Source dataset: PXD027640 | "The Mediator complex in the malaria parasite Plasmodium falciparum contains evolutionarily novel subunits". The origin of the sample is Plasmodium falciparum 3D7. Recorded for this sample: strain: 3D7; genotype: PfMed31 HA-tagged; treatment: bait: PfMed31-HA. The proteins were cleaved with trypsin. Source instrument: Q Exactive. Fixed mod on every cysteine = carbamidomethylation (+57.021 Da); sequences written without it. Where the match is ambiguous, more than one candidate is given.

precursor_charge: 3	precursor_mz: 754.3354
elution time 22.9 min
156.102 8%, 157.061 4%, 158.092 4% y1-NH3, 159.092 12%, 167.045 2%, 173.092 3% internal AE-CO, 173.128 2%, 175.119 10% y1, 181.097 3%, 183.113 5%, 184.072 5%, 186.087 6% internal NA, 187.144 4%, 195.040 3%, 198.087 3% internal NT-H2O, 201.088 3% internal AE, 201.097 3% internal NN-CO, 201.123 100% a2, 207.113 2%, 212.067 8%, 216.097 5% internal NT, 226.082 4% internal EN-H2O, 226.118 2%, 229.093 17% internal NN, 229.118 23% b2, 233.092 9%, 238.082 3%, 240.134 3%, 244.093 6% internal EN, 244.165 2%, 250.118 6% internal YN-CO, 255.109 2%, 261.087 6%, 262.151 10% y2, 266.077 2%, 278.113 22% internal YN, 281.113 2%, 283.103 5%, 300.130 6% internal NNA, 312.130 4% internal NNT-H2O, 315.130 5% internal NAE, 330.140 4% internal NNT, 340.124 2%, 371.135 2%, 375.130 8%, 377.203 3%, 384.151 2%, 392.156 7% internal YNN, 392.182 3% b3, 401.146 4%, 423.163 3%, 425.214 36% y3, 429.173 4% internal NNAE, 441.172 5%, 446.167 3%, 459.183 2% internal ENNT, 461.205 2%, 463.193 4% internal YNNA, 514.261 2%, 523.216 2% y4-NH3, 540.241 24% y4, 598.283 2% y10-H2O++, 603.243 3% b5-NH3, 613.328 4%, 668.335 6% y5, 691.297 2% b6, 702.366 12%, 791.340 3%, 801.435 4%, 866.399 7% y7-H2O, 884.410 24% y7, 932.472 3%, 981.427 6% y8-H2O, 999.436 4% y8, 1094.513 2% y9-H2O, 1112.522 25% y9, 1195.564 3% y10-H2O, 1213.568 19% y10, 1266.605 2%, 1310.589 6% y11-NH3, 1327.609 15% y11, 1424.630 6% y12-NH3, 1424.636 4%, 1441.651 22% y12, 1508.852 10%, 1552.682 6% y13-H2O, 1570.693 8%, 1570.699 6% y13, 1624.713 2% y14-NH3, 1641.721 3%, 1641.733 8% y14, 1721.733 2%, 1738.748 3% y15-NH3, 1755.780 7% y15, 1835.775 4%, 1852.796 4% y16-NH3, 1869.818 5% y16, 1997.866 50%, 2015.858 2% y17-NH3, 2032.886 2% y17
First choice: DIYNNAENNTIDESKDYSR (99%)
Precursor error: -1.6 ppm | Intensity explained: 69% | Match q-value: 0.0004 | Protein match: Signal recognition particle subunit SRP19 (PF3D7_1216300, Q8I5P4) | Protein positions: 16-34 | Protein's organism: Plasmodium falciparum | Precursor neutral mass: 2259.984 Da